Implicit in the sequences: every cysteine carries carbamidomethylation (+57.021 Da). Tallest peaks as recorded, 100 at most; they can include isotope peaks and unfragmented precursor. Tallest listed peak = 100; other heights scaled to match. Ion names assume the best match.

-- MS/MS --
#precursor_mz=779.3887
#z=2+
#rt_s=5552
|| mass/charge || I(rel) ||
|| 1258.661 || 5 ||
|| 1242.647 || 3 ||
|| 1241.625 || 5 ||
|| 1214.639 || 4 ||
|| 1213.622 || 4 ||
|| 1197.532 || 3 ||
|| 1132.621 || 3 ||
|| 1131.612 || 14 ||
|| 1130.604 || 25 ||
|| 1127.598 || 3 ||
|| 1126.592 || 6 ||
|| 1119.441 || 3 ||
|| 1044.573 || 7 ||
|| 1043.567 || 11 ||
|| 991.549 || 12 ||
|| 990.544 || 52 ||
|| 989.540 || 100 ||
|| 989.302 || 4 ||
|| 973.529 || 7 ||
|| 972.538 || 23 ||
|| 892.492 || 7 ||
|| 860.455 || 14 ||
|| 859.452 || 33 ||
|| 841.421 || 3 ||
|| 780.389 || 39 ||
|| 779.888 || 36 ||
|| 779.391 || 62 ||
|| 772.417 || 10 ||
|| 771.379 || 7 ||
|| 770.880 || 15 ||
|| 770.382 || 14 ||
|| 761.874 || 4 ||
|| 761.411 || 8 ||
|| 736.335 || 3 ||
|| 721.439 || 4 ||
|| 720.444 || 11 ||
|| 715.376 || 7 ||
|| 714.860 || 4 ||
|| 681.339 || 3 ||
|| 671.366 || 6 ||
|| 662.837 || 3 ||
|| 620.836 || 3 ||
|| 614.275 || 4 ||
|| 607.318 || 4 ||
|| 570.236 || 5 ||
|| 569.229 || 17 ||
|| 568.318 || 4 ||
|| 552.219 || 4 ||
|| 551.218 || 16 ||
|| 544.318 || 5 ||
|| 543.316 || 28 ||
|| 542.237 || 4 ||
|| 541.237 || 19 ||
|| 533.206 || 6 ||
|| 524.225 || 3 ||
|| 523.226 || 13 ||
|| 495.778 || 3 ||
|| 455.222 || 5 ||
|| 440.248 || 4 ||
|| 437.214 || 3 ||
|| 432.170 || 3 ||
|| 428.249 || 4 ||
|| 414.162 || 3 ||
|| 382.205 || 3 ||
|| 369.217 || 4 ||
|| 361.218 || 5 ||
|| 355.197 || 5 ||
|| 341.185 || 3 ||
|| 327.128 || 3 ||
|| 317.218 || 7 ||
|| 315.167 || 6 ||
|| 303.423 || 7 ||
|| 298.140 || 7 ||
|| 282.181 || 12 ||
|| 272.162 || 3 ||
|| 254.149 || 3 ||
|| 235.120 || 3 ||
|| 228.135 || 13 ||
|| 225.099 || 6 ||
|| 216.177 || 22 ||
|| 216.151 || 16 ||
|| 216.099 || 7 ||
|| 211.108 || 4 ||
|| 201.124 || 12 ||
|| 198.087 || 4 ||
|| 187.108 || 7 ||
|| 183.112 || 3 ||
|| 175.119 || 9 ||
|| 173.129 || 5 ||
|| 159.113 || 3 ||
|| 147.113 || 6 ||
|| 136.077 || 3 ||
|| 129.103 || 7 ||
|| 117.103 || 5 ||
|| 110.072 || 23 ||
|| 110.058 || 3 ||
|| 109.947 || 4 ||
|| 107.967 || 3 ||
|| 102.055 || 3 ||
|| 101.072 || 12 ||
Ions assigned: 175.119 -> y1 +R | 361.218 -> y3 +SV | 720.444 -> y6 +FVL | 892.492 -> y8 +GD | 989.540 -> y9 +P | 1126.592 -> y10 +H | 1213.622 -> y11 +S | 607.318 -> y11^2 | 714.860 -> y13^2 +SQ | 432.170 -> b4 | 569.229 -> b5 +H | 1197.532 -> b11 | 662.837 -> y12-NH3^2 | 327.128 -> b3-H2O | 414.162 -> b4-H2O | 551.218 -> b5-H2O | 102.055 -> a1 | 541.237 -> a5 | 770.382 -> p-H2O^2 | 770.880 -> p-NH3^2 | 101.072 -> immonium Q | 110.072 -> immonium H | 542.237 -> a5 iso1 | 552.219 -> b5-H2O iso1 | 570.236 -> b5 iso1 | 771.379 -> p-NH3^2 iso1 | 990.544 -> y9 iso1 | 991.549 -> y9 iso2 | 1127.598 -> y10 iso1
Proposed peptides:
1. ESQSHPGDFVLSVR (0.99)
PTMs: none; Elemental formula: C67H104N20O23; Calculated monoisotopic mass: 1556.7583 Da; Intensity explained: 37%; Backbone bonds with an ion: 8 of 13; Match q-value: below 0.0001; Source protein: Tyrosine-protein phosphatase non-receptor type 11 (PTPN11, Q06124); Protein positions: 139-152; Species: Homo sapiens
Likely co-fragmented peptide: LSVQSAISTQPEAVK, 2+, precursor 779.43. Ions: 147.113 -> y1 | 201.124 -> b2 | 317.218 -> y3 | 428.249 -> b4 | 671.366 -> y6 | 772.417 -> y7 | 859.452 -> y8 | 972.538 -> y9 | 1043.567 -> y10 | 1130.604 -> y11 | 1241.625 -> b12 | 1258.661 -> y12

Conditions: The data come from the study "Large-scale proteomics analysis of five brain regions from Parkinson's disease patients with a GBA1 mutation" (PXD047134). Species sampled: Homo sapiens. Sample details: material: brain tissue; clinical group: idiopathic Parkinson's disease. Digestion protease: trypsin. The instrument in this experiment was Q Exactive HF; ions were fragmented by HCD.